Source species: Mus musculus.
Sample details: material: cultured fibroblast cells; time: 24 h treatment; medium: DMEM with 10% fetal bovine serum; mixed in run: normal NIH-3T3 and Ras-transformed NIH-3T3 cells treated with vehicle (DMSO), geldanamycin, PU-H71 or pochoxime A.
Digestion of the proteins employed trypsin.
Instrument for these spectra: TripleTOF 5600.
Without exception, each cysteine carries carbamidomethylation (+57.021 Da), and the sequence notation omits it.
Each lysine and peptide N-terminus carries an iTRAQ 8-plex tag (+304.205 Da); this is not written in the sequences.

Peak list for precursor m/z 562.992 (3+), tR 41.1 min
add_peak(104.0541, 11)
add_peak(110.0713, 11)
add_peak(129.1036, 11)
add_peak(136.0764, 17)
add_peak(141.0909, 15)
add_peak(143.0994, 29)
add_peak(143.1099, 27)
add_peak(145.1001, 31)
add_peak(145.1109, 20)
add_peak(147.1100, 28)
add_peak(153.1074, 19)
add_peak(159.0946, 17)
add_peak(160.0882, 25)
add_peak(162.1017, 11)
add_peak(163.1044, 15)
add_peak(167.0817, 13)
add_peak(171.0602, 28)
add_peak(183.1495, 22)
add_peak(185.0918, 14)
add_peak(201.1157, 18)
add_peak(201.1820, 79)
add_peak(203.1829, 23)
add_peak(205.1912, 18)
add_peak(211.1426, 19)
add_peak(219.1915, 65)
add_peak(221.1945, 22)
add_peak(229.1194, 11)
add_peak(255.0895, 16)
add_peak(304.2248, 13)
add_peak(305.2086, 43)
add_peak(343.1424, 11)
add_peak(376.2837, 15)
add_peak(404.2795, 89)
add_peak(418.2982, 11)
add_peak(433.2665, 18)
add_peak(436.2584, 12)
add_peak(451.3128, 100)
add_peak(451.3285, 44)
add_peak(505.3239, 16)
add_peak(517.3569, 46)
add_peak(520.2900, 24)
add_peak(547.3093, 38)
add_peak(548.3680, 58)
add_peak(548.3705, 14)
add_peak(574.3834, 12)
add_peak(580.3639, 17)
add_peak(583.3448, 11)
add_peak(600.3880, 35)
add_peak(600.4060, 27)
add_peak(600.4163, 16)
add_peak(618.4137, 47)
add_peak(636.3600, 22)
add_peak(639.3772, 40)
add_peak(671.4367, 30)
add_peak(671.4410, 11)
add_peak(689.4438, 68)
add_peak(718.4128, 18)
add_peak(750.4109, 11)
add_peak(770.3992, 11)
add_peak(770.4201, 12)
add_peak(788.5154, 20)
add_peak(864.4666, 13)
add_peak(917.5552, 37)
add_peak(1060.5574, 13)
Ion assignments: y1 +K at 451.3128, y3 +GM at 639.3772, y4 +M at 770.4201, b1 +V at 404.2795, b2 +L at 517.3569, b3 +T at 618.4137, b4 +A at 689.4438, b5 +V at 788.5154, b6 +E at 917.5552, b3-H2O at 600.4060, b4-H2O at 671.4410, a1 at 376.2837, imm M at 104.0541, intact tag at 305.2086
Best match: VLTAVEMGMK
Confidence: 99%
Molecular formula: C60[13C]14H131N17[15N]2O20S2
Calculated mass: 1685.9670 Da
Explained intensity: 34%
Bonds covered: 8 of 9
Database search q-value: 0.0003
Measured neutral mass: 1685.954 Da